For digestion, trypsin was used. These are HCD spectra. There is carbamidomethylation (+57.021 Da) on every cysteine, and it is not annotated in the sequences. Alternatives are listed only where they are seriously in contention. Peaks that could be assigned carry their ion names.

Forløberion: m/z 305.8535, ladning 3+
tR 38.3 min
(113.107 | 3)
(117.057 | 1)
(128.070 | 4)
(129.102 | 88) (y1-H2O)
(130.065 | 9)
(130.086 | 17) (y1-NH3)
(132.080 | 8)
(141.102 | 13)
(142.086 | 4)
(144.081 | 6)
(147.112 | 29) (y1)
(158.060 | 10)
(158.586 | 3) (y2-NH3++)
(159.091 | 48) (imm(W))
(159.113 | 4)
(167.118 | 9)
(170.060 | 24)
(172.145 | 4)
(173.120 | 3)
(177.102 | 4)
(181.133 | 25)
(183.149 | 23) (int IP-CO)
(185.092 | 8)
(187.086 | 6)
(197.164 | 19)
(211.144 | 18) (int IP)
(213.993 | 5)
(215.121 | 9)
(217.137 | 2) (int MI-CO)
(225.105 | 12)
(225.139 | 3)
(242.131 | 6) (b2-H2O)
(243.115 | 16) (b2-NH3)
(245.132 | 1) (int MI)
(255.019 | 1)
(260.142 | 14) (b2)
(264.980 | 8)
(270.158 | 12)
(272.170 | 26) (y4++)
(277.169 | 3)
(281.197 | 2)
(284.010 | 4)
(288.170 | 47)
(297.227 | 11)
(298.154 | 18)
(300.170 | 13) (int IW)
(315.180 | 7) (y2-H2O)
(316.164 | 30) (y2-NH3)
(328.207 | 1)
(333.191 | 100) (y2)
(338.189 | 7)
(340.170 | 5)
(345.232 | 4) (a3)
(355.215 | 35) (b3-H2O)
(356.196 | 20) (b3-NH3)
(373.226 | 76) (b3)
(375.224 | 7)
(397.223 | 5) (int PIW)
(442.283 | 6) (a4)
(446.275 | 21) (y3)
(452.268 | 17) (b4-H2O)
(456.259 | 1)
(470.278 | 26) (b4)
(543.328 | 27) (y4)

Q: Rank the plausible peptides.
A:
* KMIPIWK, probability 99%